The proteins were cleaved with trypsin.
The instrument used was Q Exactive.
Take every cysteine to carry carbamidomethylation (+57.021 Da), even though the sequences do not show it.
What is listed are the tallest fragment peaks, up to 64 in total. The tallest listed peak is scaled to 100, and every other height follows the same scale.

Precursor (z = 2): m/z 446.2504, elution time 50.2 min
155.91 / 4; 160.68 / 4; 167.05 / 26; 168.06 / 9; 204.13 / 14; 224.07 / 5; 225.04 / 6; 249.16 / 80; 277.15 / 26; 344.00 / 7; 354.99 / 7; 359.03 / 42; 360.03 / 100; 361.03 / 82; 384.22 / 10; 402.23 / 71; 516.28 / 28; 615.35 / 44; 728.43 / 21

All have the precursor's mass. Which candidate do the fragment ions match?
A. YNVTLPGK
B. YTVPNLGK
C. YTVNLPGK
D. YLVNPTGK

Answer: D

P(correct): 0.99
What each peak is: {"249.16": "a2+", "402.23": "y4+", "615.35": "y6+", "516.28": "y5+", "277.15": "b2+", "728.43": "y7+", "204.13": "y2+", "384.22": "y4-H2O+"}